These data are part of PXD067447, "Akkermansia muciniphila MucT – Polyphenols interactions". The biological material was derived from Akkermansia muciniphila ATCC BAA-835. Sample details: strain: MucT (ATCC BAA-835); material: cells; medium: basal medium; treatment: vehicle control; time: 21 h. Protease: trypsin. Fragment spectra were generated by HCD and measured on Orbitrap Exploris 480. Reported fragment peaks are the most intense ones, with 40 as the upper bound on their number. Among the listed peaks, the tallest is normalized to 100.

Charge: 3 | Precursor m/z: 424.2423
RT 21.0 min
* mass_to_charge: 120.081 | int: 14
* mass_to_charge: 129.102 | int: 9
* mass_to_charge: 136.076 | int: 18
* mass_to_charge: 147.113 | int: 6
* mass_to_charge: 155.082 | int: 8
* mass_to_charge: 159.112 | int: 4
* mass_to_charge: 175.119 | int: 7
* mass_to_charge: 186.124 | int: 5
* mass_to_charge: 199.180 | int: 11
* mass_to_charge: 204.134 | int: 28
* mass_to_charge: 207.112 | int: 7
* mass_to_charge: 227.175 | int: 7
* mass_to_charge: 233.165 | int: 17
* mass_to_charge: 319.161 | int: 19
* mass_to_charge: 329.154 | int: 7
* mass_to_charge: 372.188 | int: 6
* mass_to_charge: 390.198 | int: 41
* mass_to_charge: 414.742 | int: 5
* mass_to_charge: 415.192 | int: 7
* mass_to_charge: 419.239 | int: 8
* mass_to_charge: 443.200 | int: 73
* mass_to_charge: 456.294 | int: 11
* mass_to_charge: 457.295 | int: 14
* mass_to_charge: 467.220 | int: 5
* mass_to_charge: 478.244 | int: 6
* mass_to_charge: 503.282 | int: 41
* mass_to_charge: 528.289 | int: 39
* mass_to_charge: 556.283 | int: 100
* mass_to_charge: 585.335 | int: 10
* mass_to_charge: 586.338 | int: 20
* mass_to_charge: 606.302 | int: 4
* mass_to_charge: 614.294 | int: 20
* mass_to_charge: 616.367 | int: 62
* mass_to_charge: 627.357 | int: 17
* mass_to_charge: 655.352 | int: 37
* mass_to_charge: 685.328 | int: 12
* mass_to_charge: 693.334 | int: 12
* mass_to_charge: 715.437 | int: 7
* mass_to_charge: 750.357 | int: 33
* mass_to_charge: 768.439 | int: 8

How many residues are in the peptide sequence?
12 amino acid residues.

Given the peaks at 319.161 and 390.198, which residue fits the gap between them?
Taking the difference yields 71.037, in agreement with alanine (A), residue mass 71.037.

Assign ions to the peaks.
147.11 y1; 204.13 y2; 319.16 y3; 390.20 y4; 503.28 y5; 616.37 y6; 715.44 y7; 329.15 b3; 443.20 b4; 556.28 b5; 655.35 b6; 768.44 b7; 129.10 y1-H2O; 186.12 y2-H2O; 372.19 y4-H2O; 528.29 a5; 627.36 a6; 199.18 internal-II-CO; 227.18 internal-II

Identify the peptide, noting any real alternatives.
RGDNLVIIADGK (99%)

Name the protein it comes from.
alpha-L-fucosidase (Amuc_0392, B2UNB9), residues 509 to 520.

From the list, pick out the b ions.
b3, b4, b5, b6 and b7.

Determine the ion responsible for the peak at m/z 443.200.
The ion at m/z 443.200 is b4, corresponding to the first 4 residues (RGDN), charge 1+.

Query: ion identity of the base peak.
The peak at m/z 556.283 is the ion b5, which here means the first 5 residues (RGDNL), charge 1+.